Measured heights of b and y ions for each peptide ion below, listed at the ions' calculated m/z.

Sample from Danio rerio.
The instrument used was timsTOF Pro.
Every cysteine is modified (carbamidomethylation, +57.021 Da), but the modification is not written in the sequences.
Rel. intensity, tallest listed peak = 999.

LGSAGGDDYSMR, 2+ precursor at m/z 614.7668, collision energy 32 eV
258.145; 598 <b3>
306.159; 422 <y2>
329.182; 525 <b4>
386.203; 422 <b5>
393.191; 690 <y3>
443.225; 278 <b6>
556.255; 999 <y4>
558.252; 350 <b7>
671.282; 422 <y5>
673.279; 556 <b8>
786.309; 93 <y6>
843.330; 587 <y7>
900.352; 422 <y8>
971.389; 216 <y9>
1058.421; 93 <y10>
1115.442; 536 <y11>

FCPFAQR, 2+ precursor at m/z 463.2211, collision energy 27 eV
303.178; 311 <y2>
308.106; 328 <b2>
374.215; 700 <y3>
405.159; 41 <b3>
521.283; 749 <y4>
618.336; 999 <y5>
751.323; 82 <b6>
778.366; 246 <y6>

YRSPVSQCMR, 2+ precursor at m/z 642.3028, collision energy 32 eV
306.159; 402 <y2>
320.172; 661 <b2>
407.204; 545 <b3>
466.190; 272 <y3>
504.257; 298 <b4>
594.249; 272 <y4>
603.325; 726 <b5>
681.281; 661 <y5>
690.357; 441 <b6>
780.349; 999 <y6>
818.416; 610 <b7>
877.402; 272 <y7>
964.434; 753 <y8>
1109.487; 623 <b9>

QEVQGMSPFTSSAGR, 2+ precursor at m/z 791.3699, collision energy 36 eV
258.108; 890 <b2>
357.177; 999 <b3>
390.210; 260 <y4>
477.242; 287 <y5>
485.235; 588 <b4>
542.257; 287 <b5>
578.289; 397 <y6>
673.297; 588 <b6>
725.358; 465 <y7>
760.329; 178 <b7>
822.410; 397 <y8>
909.442; 616 <y9>
1040.483; 123 <y10>
1097.504; 205 <y11>
1225.563; 561 <y12>
1324.631; 342 <y13>

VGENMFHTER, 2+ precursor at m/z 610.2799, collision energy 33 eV
286.140; 114 <b3>
304.162; 91 <y2>
400.183; 112 <b4>
405.209; 280 <y3>
531.223; 203 <b5>
542.268; 513 <y4>
678.292; 46 <b6>
689.337; 999 <y5>
815.350; 100 <b7>
820.377; 173 <y6>
934.420; 180 <y7>
1045.441; 110 <b9>
1063.463; 105 <y8>
1120.484; 78 <y9>

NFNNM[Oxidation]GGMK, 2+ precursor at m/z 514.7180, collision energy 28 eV
262.119; 676 <b2>
278.153; 176 <y2>
335.175; 793 <y3>
376.162; 558 <b3>
392.196; 808 <y4>
539.232; 676 <y5>
653.275; 999 <y6>
751.283; 500 <b7>
767.317; 911 <y7>
914.386; 749 <y8>

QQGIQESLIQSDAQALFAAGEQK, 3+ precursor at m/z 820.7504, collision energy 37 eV
257.124; 552 <b2>
275.171; 159 <y2>
314.146; 190 <b3>
404.214; 135 <y3>
427.230; 313 <b4>
461.235; 613 <y4>
467.753; 288 <y9++>
532.273; 264 <y5>
555.289; 300 <b5>
603.310; 999 <y6>
668.331; 276 <y13++>
684.331; 264 <b6>
732.360; 227 <y14++>
750.378; 693 <y7>
771.363; 429 <b7>
863.462; 588 <y8>
884.447; 251 <b8>
934.499; 766 <y9>
997.531; 521 <b9>
1062.558; 337 <y10>
1125.590; 129 <b10>
1133.595; 123 <y11>
1212.622; 116 <b11>
1335.654; 123 <y13>
1463.713; 86 <y14>

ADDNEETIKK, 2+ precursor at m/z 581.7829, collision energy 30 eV
187.071; 420 <b2>
275.208; 934 <y2>
302.098; 439 <b3>
388.292; 392 <y3>
416.141; 458 <b4>
489.340; 570 <y4>
545.184; 392 <b5>
618.382; 560 <y5>
674.226; 224 <b6>
747.425; 299 <y6>
775.274; 252 <b7>
861.468; 999 <y7>
888.358; 243 <b8>
976.495; 112 <y8>
1016.453; 233 <b9>
1091.521; 93 <y9>

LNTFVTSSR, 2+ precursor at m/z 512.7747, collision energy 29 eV
228.134; 264 <b2>
262.151; 258 <y2>
329.182; 303 <b3>
349.183; 370 <y3>
450.231; 892 <y4>
549.299; 999 <y5>
575.319; 281 <b5>
696.367; 556 <y6>
763.398; 326 <b7>
797.415; 533 <y7>
911.458; 107 <y8>

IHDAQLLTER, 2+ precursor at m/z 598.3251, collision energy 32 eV
251.150; 123 <b2>
304.162; 73 <y2>
366.177; 225 <b3>
405.209; 76 <y3>
437.214; 135 <b4>
518.293; 195 <y4>
565.273; 239 <b5>
631.377; 302 <y5>
678.357; 113 <b6>
759.436; 354 <y6>
791.441; 90 <b7>
830.473; 932 <y7>
892.489; 70 <b8>
945.500; 999 <y8>
1021.531; 62 <b9>
1082.559; 16 <y9>